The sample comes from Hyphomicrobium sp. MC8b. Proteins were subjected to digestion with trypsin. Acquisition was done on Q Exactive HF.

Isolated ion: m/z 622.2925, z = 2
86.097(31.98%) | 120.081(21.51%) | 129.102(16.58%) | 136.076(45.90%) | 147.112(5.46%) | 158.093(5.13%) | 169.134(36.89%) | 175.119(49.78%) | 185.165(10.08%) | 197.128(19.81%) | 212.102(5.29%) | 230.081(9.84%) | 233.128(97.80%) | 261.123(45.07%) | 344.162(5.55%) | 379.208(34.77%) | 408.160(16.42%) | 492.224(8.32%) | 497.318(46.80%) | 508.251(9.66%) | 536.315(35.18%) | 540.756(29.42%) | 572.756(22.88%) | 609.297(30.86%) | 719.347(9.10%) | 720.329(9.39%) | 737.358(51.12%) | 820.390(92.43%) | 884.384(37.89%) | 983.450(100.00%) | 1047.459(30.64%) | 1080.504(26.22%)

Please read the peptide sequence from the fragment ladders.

The precursor has m/z 622.2925 and charge 2+, which gives a neutral mass of 1242.570 Da.

y ions, from the C-terminus, starting at water plus a proton (19.018):
y1 175.119: +156.101 = R
y3 379.208: +204.089 = a gap that may be F + G (this step gives no order)
y4 508.251: +129.043 = E
y5 609.297: +101.046 = T
y6 737.358: +128.061 = Q
y7 884.384: +147.026 = M(+15.99)
y8 1047.459: +163.075 = Y
Subtracting the last y ion from MH+: 196.12 = a gap that may be P + V (this step gives no order)

So far the sequence reads [gap 196.12]YM[Oxidation]QTE[gap 204.089]R, with masses in place of the unread parts.

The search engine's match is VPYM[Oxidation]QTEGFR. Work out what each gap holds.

Gap 196.12 -> VP (196.121)
Gap 204.089 -> GF (204.090)
Total: 1242.570 Da calculated, 1242.570 Da from the precursor.

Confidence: confident, 99%
Fragment matches: imm. F at 120.081, imm. Y at 136.076, y1-NH3 at 158.093, a2 at 169.134, y1 at 175.119, b2 at 197.128, internal PY-CO at 233.128, internal PY at 261.123, y3 at 379.208, internal PYM[Oxidation] at 408.160, y4 at 508.251, y9-CH4SO^2 at 540.756, y9^2 at 572.756, y5 at 609.297, y6-H2O at 719.347, y6-NH3 at 720.329, y6 at 737.358, y7-CH4SO at 820.390, y7 at 884.384, y8-CH4SO at 983.450, y8 at 1047.459, y9-CH4SO at 1080.504